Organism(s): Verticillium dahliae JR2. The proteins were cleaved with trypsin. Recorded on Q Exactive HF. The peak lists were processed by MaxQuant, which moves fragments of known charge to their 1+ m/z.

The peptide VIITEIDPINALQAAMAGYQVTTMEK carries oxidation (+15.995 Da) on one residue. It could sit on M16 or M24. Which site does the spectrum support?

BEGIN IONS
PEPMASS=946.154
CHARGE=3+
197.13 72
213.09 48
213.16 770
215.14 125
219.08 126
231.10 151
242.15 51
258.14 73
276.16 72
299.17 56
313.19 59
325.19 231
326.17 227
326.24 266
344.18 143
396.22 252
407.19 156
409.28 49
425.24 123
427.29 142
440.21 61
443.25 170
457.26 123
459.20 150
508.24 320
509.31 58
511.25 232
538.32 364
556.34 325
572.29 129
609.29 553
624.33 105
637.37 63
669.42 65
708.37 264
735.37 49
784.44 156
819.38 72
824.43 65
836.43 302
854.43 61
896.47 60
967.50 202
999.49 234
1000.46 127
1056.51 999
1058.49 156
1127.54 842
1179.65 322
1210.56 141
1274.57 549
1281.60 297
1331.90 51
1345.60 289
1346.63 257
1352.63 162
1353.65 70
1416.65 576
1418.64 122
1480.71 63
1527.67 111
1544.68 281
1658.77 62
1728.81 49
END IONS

y(5) at 609.29, y(9) at 1056.51 and y(10) at 1127.54 will fit M16 but will not fit M24. Localized to M16: VIITEIDPINALQAAM[+15.9949]AGYQVTTMEK.

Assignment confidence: 0.99
Assigned peaks: 197.13 = int(IT-H2O), 213.09 = int(DP), 213.16 = b(2), 215.14 = int(IT), 219.08 = int(AM[+15.9949]), 231.10 = int(TE), 242.15 = int(LQ), 258.14 = y(2)-H2O, 276.16 = y(2), 299.17 = int(INA), 313.19 = int(ALQ), 325.19 = int(PIN), 326.17 = int(IDP), 326.24 = b(3), 344.18 = int(ITE), 396.22 = int(PINA), 407.19 = y(3), 409.28 = b(4)-H2O, 427.29 = b(4), 440.21 = int(DPIN), 457.26 = int(IITE), 508.24 = y(4), 538.32 = b(5)-H2O, 556.34 = b(5), 609.29 = y(5), 637.37 = int(PINALQ), 669.42 = b(6), 708.37 = y(6), 784.44 = b(7), 819.38 = y(7)-NH3, 836.43 = y(7), 999.49 = y(8), 1056.51 = y(9), 1127.54 = y(10), 1179.65 = b(11), 1274.57 = y(11), 1345.60 = y(12), 1416.65 = y(13), 1480.71 = y(14)-CH4SO, 1527.67 = y(14)-NH3, 1544.68 = y(14), 1728.81 = y(16)